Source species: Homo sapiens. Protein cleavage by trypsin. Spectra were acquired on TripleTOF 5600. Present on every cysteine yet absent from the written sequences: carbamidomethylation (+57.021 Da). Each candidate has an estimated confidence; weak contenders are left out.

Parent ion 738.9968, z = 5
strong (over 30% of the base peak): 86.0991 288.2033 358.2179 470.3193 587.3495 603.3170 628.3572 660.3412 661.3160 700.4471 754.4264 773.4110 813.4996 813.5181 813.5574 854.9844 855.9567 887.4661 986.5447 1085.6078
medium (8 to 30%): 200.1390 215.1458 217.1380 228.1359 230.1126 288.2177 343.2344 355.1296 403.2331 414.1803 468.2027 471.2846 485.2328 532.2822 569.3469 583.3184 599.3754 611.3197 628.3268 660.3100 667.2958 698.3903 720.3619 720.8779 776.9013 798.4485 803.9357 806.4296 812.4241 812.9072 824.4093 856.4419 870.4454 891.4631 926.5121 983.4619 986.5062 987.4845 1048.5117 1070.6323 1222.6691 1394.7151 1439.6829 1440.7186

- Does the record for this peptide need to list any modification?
  None.

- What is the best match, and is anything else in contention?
  KLTPFIIQENLNLALNSASAIGCHVVNIGAEDLR - secure, 99%

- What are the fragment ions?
  immonium L/I = 86.0991; int. NL-CO = 200.1390; int. NL = 228.1359; y2 = 288.2033; b3 = 343.2344; int. PFI = 358.2179; y3 = 403.2331; int. IGCH = 468.2027; y4 = 532.2822; b5-H2O = 569.3469; b5 = 587.3495; y5 = 603.3170; y6 = 660.3412; b6 = 700.4471; y13^2+ = 720.3619; b13-NH3^2+ = 754.4264; y7 = 773.4110; y14^2+ = 776.9013; b14^2+ = 798.4485; y15^2+ = 812.4241; b7 = 813.5181; y16^2+ = 855.9567; y8-NH3 = 870.4454; y8 = 887.4661; y17^2+ = 891.4631; y19-NH3^2+ = 983.4619; y9 = 986.5447; y20^2+ = 1048.5117; b9 = 1070.6323; y10 = 1085.6078; y11 = 1222.6691; y13 = 1439.6829

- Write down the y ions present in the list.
  y2, y3, y4, y5, y6, y7, y8, y9, y10, y11, y13, y14, y15, y16, y17 and y20.

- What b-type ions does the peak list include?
  b3, b5, b6, b7, b9 and b14.

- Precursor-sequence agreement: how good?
  From the calculated m/z, 738.9985, an error of -2.4 ppm follows.

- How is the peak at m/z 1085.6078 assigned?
  Ion y10 is the peak at m/z 1085.6078: the last 10 residues (VVNIGAEDLR), charge 1+.